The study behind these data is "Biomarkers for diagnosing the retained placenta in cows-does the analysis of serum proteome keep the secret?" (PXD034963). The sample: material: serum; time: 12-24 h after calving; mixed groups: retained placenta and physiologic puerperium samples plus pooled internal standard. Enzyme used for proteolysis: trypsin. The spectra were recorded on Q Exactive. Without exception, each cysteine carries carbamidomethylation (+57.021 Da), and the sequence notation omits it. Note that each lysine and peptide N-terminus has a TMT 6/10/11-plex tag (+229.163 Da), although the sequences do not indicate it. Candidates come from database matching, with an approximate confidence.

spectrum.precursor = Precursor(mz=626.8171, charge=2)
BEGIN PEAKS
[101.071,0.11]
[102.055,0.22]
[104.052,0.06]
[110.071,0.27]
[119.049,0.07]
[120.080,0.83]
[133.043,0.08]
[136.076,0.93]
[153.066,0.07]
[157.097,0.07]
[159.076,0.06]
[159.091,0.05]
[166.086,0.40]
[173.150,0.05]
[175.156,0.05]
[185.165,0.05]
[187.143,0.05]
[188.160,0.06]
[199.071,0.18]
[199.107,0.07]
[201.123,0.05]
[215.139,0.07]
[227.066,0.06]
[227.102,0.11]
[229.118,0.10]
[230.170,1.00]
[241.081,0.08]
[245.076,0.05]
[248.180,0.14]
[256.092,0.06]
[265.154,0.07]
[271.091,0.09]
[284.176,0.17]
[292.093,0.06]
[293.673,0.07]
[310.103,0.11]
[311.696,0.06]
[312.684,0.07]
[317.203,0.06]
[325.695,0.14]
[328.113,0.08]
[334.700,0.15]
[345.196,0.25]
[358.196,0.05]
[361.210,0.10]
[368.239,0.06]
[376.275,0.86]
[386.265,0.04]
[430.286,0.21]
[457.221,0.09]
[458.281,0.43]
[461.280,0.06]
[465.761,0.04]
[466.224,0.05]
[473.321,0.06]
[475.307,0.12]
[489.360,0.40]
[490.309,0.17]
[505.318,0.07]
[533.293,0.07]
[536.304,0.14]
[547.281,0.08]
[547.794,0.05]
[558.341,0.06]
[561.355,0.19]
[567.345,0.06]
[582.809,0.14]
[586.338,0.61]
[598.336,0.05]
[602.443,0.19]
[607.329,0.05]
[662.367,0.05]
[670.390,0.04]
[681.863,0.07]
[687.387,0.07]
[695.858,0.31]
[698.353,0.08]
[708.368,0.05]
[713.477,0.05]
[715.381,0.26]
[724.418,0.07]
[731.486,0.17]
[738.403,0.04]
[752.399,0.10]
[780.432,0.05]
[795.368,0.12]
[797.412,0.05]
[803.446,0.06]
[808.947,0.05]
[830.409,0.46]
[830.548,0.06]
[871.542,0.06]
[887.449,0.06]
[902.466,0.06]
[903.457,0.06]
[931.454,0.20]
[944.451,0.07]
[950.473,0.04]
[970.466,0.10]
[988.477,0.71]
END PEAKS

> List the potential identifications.
DLQEDTGVF (prob. 99%)

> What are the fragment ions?
immonium Q at 101.071; immonium E at 102.055; immonium F at 120.080; y1 at 166.086; whole tag at 230.170; y2 at 265.154; a1 at 317.203; b1 at 345.196; a2 at 430.286; b2 at 458.281; a3 at 558.341; b3 at 586.338; a4 at 687.387; b4-NH3 at 698.353; b4 at 715.381; b5 at 830.409; a6 at 903.457; b6 at 931.454; b7-H2O at 970.466; b7 at 988.477

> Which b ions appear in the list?
b1, b2, b3, b4, b5, b6 and b7.

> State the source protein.
Protein HP-20 homolog (Q2KIT0), residues 98 to 106.

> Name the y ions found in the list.
y1 and y2.

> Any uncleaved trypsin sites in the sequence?
The peptide contains none.